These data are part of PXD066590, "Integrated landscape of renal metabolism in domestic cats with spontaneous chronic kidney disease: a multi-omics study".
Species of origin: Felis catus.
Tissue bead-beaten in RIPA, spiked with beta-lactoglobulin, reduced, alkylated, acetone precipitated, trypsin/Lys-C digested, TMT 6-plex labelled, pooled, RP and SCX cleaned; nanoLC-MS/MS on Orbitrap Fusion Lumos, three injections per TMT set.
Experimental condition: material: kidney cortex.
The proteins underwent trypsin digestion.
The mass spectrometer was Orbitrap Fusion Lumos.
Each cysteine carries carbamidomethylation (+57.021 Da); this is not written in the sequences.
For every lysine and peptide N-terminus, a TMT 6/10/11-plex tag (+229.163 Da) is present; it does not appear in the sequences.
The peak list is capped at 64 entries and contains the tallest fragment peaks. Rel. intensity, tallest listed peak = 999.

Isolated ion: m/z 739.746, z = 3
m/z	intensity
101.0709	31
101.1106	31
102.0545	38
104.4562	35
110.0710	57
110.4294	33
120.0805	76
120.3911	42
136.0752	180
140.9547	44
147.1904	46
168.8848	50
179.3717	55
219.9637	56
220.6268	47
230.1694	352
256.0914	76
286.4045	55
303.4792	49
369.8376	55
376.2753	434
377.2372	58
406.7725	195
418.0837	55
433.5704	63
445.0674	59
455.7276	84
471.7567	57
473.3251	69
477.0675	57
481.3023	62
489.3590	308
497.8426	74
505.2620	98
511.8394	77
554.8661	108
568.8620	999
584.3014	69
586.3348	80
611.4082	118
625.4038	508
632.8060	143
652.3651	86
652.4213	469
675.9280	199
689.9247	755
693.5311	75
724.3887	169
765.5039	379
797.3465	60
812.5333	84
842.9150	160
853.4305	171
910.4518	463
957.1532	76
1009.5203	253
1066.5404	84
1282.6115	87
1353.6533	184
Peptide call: LYSMEGVGTDAVIYLK [firm, 99%]
PTMs: only the fixed ones; Elemental formula: C96[13C]8H167N19[15N]2O29S; Calculated monoisotopic mass: 2216.2168 Da; Intensity explained: 40%; Bond coverage: 11 of 15; Protein match: Protein-serine/threonine kinase (PDK3, A0ABI7YB08); Precursor neutral mass: 2216.216 Da; Residues the ladder does not order: L1-M4, T9-D10
Explained peaks:
101.0709	31	?
101.1106	31	?
102.0545	38	E immonium
104.4562	35	?
110.0710	57	?
110.4294	33	?
120.0805	76	?
120.3911	42	?
136.0752	180	Y immonium
140.9547	44	?
147.1904	46	?
168.8848	50	?
179.3717	55	?
219.9637	56	?
220.6268	47	?
230.1694	352	intact tag
256.0914	76	?
286.4045	55	?
303.4792	49	?
369.8376	55	?
376.2753	434	y1
377.2372	58	?
406.7725	195	?
418.0837	55	?
433.5704	63	?
445.0674	59	?
455.7276	84	?
471.7567	57	?
473.3251	69	?
477.0675	57	?
481.3023	62	?
489.3590	308	y2
497.8426	74	?
505.2620	98	?
511.8394	77	?
554.8661	108	?
568.8620	999	?
584.3014	69	?
586.3348	80	?
611.4082	118	?
625.4038	508	?
632.8060	143	?
652.3651	86	?
652.4213	469	y3
675.9280	199	?
689.9247	755	?
693.5311	75	?
724.3887	169	b4
765.5039	379	y4
797.3465	60	?
812.5333	84	?
842.9150	160	?
853.4305	171	b5
910.4518	463	b6
957.1532	76	?
1009.5203	253	b7
1066.5404	84	b8
1282.6115	87	b10
1353.6533	184	b11